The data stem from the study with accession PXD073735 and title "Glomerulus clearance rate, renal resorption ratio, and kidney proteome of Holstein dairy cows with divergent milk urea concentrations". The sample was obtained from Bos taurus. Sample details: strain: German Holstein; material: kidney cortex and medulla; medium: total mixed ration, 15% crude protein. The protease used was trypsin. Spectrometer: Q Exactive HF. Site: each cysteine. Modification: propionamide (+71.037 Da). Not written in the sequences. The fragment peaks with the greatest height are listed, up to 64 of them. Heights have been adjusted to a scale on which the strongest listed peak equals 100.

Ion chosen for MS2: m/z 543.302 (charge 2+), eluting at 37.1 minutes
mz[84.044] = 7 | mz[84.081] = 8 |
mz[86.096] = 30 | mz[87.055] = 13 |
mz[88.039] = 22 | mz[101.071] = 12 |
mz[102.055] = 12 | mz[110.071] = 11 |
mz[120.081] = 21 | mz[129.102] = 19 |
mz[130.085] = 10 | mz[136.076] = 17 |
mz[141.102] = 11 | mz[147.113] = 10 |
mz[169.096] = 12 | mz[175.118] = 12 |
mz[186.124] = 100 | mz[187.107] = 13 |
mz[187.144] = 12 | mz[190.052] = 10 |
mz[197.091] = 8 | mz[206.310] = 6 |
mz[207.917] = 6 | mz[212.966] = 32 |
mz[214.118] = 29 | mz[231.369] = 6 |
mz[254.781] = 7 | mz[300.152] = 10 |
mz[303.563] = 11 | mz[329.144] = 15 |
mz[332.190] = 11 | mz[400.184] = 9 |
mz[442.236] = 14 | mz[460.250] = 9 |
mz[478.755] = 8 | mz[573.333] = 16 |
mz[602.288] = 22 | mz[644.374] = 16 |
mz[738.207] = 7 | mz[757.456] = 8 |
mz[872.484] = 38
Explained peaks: 147.113 y1 +K, 332.190 y3 +QG, 460.250 y4 +Q, 573.333 y5 +I, 644.374 y6 +A, 757.456 y7 +L, 872.484 y8 +D, 214.118 b2 +NV, 329.144 b3 +D, 442.236 b4 +L, 129.102 y1-18, 130.085 y1-17, 187.107 y2-17, 197.091 b2-17, 87.055 a1, 186.124 a2, 300.152 DLA internal, 84.044 imm. Q-17, 84.081 imm. K-17, 86.096 imm. L/I, 88.039 imm. D, 101.071 imm. Q
Peptide matches: {"NVDLAIQQGK": "99%"}
PTMs: none
Molecular formula: C46H80N14O16
Calculated mass: 1084.5877 Da
Bond coverage: 7 of 9
From protein: Dmx like 1 (DMXL1, A0A3Q1NC20)
Measured neutral mass: 1084.589 Da